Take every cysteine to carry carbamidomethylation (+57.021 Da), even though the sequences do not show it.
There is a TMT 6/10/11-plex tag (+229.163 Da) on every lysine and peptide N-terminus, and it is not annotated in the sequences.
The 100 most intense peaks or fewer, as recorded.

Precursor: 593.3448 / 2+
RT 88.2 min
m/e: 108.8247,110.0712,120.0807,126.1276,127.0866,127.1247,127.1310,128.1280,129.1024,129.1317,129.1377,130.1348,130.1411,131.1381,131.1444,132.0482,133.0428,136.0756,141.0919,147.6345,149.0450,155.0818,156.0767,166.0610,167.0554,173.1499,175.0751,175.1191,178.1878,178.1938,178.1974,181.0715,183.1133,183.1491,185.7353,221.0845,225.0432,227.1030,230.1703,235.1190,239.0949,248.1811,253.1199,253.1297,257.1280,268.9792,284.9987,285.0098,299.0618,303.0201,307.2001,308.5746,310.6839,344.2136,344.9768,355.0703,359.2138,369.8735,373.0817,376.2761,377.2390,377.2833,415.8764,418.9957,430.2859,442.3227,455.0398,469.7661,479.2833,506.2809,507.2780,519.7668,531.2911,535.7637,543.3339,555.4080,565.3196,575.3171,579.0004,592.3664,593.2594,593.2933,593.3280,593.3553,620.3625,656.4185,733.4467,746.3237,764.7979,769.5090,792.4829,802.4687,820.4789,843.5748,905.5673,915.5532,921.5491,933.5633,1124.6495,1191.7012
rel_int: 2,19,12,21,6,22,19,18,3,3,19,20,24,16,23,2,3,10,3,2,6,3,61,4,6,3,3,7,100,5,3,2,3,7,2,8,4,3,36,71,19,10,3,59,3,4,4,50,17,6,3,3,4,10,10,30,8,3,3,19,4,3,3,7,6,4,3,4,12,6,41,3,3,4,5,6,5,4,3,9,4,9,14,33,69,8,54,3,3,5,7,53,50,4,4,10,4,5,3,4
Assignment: NYLLSLPH - 0.99
Calculated monoisotopic mass: 1184.6756 Da; Precursor mass error: -0.5 ppm; Bonds covered: 7 of 7; Species: Homo sapiens; Observed mass: 1184.675 Da; Residues whose order the peaks leave open: none
Matched peaks:
110.0712: imm. H
126.1276: reporter
127.1247: reporter
127.1310: reporter
128.1280: reporter
129.1317: reporter
129.1377: reporter
130.1348: reporter
130.1411: reporter
131.1381: reporter
131.1444: reporter
136.0756: imm. Y
156.0767: y(1)
230.1703: cleaved tag
235.1190: y(2)-H2O
253.1297: y(2)
344.2136: b(1)
479.2833: a(2)
507.2780: b(2)
620.3625: b(3)
733.4467: b(4)
792.4829: a(5)
802.4687: b(5)-H2O
820.4789: b(5)
905.5673: a(6)
915.5532: b(6)-H2O
933.5633: b(6)

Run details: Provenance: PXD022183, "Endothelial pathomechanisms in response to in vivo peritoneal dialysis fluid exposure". The sample originates from Homo sapiens. Micro-dissected arteriolar rings lysed in urea/thiourea/CHAPS buffer, FASP tryptic digestion, TMT 10-plex labelling, pooled, high-pH reverse-phase offline fractionation, low-pH nano-LC-MS/MS with data-dependent top-15 HCD on Orbitrap. Protease used: trypsin. Instrument used: Q Exactive. Fragmentation used: HCD.